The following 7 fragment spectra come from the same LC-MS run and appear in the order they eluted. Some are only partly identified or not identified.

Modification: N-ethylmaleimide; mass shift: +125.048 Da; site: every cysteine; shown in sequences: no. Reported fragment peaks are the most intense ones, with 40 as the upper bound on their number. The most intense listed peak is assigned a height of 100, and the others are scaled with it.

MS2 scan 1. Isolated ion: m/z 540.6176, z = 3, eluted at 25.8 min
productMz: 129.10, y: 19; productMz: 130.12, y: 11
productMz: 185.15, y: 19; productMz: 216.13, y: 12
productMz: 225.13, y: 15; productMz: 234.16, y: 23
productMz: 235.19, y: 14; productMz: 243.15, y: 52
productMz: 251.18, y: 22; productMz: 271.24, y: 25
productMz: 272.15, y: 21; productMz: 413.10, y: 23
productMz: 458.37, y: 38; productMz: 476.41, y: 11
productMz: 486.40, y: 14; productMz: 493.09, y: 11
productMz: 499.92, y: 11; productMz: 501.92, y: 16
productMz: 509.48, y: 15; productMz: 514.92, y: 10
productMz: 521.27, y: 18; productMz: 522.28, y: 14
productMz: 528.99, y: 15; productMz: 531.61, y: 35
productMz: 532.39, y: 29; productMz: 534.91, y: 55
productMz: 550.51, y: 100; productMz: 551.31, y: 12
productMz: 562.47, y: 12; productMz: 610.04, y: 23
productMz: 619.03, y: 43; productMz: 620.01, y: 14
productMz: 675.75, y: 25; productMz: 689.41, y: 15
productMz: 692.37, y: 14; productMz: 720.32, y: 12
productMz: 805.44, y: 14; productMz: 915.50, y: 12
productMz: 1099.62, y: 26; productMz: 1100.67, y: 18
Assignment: (+42.01)-DLLHPSPEEEKRK - likely
Measured neutral mass: 1618.831 Da
Annotated peaks: {"y9²⁺": 550.51, "prec-H2O³⁺": 534.91, "a2": 243.15, "y10²⁺": 619.03, "y7²⁺": 458.37, "y9": 1099.62, "b2": 271.24, "y11²⁺": 675.75, "y10-H2O²⁺": 610.04, "y1-H2O": 129.10, "y9 13C": 1100.67, "b4": 521.27, "y8²⁺": 501.92, "y5": 689.41, "y7": 915.50, "y3²⁺": 216.13}

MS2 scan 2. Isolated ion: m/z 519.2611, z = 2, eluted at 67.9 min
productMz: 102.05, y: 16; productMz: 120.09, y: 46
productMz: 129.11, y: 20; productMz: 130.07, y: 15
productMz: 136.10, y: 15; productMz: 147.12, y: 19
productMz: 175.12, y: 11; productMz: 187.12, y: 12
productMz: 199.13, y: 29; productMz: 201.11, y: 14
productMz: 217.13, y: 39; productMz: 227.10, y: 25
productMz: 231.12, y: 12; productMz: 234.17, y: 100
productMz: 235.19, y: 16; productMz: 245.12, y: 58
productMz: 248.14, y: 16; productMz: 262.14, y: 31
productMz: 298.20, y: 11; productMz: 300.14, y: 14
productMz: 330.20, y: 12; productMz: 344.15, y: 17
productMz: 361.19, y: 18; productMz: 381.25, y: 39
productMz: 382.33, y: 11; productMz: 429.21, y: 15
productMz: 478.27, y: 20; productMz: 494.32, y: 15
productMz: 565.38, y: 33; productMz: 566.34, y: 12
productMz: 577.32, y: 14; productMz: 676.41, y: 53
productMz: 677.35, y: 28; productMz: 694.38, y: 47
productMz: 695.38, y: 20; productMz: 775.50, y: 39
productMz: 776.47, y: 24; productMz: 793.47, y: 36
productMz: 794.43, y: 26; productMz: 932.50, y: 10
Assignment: (+42.01)-SDVEAIFSK - toss-up
Measured neutral mass: 1036.508 Da
Annotated peaks: {"y2": 234.17, "b2": 245.12, "y6": 694.38, "immonium F": 120.09, "y3": 381.25, "a2": 217.13, "y7": 793.47, "y5": 565.38, "b2-H2O": 227.10, "y6 13C": 695.38, "y1-H2O": 129.11, "y1": 147.12, "b3": 344.15, "a1": 102.05, "y4²⁺": 248.14, "y4": 494.32, "y5 13C": 566.34, "y3 13C": 382.33}

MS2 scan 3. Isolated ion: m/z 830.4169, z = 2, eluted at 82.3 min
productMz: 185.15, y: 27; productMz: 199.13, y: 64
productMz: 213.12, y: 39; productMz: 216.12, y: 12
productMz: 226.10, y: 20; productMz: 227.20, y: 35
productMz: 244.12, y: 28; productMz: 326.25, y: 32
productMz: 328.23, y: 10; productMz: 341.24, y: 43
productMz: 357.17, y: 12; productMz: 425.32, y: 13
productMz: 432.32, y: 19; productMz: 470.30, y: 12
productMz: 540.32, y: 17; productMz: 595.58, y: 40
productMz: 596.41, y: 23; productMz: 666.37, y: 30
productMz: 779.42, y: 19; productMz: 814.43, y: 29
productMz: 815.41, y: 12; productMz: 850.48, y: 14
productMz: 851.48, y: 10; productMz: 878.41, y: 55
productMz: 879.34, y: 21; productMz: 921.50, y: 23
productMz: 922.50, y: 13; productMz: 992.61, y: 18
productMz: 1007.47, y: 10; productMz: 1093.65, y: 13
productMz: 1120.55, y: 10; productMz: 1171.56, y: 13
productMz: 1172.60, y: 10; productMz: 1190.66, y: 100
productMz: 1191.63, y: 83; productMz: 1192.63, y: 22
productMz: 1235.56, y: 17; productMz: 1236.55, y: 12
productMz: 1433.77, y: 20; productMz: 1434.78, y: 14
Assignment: (+42.01)-AVLVDLEPGTM(+15.99)DSVR - very likely
Cleavages seen: 6 of 14
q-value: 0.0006
Measured neutral mass: 1658.819 Da
Annotated peaks: {"y8": 878.41, "b2": 213.12, "b3": 326.25, "a2": 185.15, "y8 13C": 879.34, "b5": 540.32, "y11": 1235.56, "b4": 425.32, "y11 13C": 1236.55, "y9": 1007.47, "y10": 1120.55}

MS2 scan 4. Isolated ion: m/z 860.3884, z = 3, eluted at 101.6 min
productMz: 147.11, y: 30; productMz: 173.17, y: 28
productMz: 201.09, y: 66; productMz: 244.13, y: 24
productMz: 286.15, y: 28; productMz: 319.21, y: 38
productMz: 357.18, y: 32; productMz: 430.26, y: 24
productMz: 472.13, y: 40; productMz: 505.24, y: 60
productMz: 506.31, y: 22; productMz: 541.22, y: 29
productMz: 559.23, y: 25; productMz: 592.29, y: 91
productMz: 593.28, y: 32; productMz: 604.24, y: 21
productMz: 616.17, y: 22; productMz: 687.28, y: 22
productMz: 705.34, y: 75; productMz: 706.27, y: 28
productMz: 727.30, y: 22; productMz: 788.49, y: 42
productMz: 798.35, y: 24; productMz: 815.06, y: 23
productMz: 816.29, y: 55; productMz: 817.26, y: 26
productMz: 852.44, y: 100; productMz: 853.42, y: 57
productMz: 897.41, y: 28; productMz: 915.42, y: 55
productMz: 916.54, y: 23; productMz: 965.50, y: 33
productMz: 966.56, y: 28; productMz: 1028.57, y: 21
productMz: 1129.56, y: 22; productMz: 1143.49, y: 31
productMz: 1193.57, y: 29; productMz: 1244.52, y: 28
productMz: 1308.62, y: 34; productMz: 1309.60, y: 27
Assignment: AEGSDVAN(+0.98)AVLDGADCIM(+15.99)LSGETAK - very likely
Cleavages seen: 15 of 24
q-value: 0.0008
Measured neutral mass: 2578.143 Da
Annotated peaks: {"y8": 852.44, "y6": 592.29, "y7": 705.34, "b2": 201.09, "y5": 505.24, "y8 13C": 853.42, "b9": 816.29, "b10": 915.42, "y3": 319.21, "y11": 1308.62, "y9": 965.50, "y6 13C": 593.28, "b12": 1143.49, "y1": 147.11, "b6-H2O": 541.22, "y10": 1193.57, "b10-H2O": 897.41, "a2 or b4²⁺": 173.17, "y7 13C": 706.27, "y11 13C": 1309.60, "b9 13C": 817.26, "b6": 559.23, "b9-H2O": 798.35, "y4-H2O": 430.26, "b10 13C": 916.54, "y5 13C": 506.31, "y7-H2O": 687.28, "b8-H2O": 727.30, "b11": 1028.57}

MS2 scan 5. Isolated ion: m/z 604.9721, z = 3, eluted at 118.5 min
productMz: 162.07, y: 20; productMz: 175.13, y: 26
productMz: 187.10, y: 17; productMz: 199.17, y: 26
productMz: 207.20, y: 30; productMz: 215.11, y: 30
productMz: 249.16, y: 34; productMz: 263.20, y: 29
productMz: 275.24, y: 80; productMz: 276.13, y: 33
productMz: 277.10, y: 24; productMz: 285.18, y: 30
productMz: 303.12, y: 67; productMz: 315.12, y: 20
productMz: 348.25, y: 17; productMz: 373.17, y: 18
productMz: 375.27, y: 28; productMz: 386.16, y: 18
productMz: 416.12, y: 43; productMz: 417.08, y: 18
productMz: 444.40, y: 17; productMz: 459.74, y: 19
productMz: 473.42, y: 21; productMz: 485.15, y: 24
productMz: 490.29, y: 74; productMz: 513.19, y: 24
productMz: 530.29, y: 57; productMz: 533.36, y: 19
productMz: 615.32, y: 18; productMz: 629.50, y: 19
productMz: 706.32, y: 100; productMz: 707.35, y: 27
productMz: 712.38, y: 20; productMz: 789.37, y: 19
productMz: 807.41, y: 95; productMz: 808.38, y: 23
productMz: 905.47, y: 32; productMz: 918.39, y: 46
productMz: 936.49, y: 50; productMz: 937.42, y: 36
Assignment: (+42.01)-LFIGGLSFETTDDSLR - very likely
Cleavages seen: 9 of 15
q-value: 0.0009
Measured neutral mass: 1811.894 Da
Annotated peaks: {"y6": 706.32, "y7": 807.41, "a2": 275.24, "y4": 490.29, "b2 or y5²⁺": 303.12, "b5": 530.29, "y8": 936.49, "b3": 416.12, "y8 13C": 937.42, "b2-H2O": 285.18, "y3": 375.27, "y6 13C": 707.35, "y1": 175.13, "y7 13C": 808.38, "b4": 473.42, "b7-H2O": 712.38, "y8-H2O²⁺": 459.74, "y9-H2O²⁺": 533.36, "y7-H2O": 789.37}

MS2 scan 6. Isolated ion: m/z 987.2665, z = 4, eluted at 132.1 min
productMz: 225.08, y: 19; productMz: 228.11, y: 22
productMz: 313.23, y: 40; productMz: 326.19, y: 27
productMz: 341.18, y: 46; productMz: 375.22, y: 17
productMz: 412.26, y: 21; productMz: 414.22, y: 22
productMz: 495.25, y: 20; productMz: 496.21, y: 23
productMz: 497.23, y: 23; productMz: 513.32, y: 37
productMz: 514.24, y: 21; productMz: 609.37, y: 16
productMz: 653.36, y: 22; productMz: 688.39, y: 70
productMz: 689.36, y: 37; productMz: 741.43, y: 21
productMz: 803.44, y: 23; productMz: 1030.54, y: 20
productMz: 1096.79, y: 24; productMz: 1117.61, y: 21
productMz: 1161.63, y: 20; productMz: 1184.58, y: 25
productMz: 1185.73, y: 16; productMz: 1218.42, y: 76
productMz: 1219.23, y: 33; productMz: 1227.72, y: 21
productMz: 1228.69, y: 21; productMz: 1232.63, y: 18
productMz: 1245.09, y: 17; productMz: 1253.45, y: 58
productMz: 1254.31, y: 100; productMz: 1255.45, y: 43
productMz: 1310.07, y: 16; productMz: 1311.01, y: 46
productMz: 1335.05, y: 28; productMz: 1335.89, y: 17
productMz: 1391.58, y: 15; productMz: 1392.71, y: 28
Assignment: (+42.01)-SLGNVIDPLDVIYGISLQGLHNQLLNSNLDPSEVEK - long shot
Measured neutral mass: 3945.037 Da
Annotated peaks: {"y6": 688.39, "y23²⁺": 1253.45, "y6 13C": 689.36, "b5": 513.32, "y24²⁺": 1335.05, "y7": 803.44, "b5-NH3": 496.21, "b4": 414.22, "y10": 1117.61, "b7": 741.43, "b5-H2O": 495.25, "y9": 1030.54, "b2-H2O": 225.08, "y3": 375.22, "b23²⁺": 1245.09, "b6-NH3": 609.37, "y25²⁺": 1391.58}

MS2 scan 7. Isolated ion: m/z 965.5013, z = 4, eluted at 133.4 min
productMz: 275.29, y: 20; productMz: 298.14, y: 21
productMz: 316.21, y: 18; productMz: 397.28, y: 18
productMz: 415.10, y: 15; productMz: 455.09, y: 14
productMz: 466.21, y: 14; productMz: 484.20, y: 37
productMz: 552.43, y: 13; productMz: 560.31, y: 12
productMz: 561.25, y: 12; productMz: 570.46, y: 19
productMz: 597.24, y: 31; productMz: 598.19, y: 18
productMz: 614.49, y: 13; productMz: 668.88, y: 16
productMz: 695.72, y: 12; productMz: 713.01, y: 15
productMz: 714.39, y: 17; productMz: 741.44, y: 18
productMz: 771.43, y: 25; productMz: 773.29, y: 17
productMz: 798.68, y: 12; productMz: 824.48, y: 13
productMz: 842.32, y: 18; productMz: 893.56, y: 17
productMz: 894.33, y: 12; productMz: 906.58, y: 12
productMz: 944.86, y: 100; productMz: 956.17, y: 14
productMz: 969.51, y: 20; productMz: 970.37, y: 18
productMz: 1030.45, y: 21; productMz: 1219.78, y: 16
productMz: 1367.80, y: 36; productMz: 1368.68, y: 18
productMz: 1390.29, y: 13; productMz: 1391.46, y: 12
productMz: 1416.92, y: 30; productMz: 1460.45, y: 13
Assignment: (+42.01)-EGSVSIVGAVSPPGGDFSDPVTSATLGIVQVFWGLDKK - toss-up
Measured neutral mass: 3857.976 Da
Annotated peaks: {"y27³⁺": 944.86, "b5-H2O": 484.20, "y26²⁺": 1367.80, "b6-H2O": 597.24, "b8": 771.43, "b3-H2O": 298.14, "y19²⁺ or y30³⁺": 1030.45, "y2": 275.29, "b4-H2O": 397.28, "b3": 316.21, "b7": 714.39, "y7": 893.56, "b15²⁺": 668.88, "y10": 1219.78, "b4": 415.10, "b9-H2O": 824.48, "y12²⁺": 695.72, "y5": 560.31}

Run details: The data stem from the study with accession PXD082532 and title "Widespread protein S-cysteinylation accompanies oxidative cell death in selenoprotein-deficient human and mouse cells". The study's record names Homo sapiens and Mus musculus. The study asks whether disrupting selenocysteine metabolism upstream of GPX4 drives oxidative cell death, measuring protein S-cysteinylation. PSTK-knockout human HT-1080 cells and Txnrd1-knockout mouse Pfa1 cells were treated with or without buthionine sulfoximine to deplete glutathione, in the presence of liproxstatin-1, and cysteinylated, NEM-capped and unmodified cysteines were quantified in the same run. Recorded for this sample: extract: in-gel tryptic digest. Enzyme used for proteolysis: trypsin. Spectra from Orbitrap Fusion Lumos, fragmentation method HCD. Expect fragment mass errors of up to 0.5 m/z.